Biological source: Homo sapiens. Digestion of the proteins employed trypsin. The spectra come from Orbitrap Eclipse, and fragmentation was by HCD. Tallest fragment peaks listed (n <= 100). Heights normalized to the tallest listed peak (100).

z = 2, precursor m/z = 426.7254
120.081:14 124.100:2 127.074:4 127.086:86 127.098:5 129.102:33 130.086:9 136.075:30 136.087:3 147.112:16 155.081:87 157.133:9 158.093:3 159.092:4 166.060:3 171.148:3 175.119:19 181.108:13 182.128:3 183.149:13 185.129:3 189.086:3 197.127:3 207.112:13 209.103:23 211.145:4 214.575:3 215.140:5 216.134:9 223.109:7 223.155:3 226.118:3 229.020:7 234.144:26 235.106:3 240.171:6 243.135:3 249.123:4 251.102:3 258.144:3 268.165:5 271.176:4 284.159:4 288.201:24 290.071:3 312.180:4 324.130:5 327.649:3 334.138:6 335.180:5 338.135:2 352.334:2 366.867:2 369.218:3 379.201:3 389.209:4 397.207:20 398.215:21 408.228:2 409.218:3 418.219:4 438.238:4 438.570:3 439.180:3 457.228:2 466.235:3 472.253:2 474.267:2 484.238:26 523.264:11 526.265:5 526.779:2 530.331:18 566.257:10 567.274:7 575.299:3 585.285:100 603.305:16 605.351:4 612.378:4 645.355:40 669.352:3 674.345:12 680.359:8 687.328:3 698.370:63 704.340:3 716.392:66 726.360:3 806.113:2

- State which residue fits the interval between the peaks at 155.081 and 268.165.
  Observed difference: 113.084. Matching residue: leucine or isoleucine (L/I). Residue mass: 113.084.

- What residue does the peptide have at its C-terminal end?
  Lysine, symbol K.

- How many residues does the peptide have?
  A total of 8 residues.

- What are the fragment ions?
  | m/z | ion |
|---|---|
| 147.11 | y1 +K |
| 234.14 | y2 +S |
| 397.21 | y3 +Y |
| 484.24 | y4 +S |
| 585.29 | y5 +T |
| 698.37 | y6 +I |
| 398.22 | y7²⁺ +P |
| 155.08 | b2 +GP |
| 268.17 | b3 +I |
| 129.10 | y1-H2O |
| 130.09 | y1-NH3 |
| 216.13 | y2-H2O |
| 379.20 | y3-H2O |
| 567.27 | y5-H2O |
| 680.36 | y6-H2O |
| 389.21 | y7-H2O²⁺ |
| 438.24 | b5-H2O |
| 127.09 | a2 |
| 240.17 | a3 |
| 183.15 | internal PI-CO |
| 189.09 | internal TS |
| 197.13 | internal IT-H2O |
| 211.15 | internal PI |
| 215.14 | internal IT |
| 223.11 | internal SY-CO |
| 251.10 | internal SY |
| 338.14 | internal SYS |
| 439.18 | internal TSYS |
| 136.08 | imm. Y |

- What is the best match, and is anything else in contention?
  GPITSYSK (prob. 99%)

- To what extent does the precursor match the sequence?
  Since the calculated m/z is 426.7267, the error works out to -3.1 ppm.

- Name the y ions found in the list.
  y1, y2, y3, y4, y5, y6 and y7.

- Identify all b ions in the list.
  b2 and b3.

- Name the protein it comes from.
  Sickle tail protein homolog (KIAA1217, Q5T5P2), residues 584 to 591.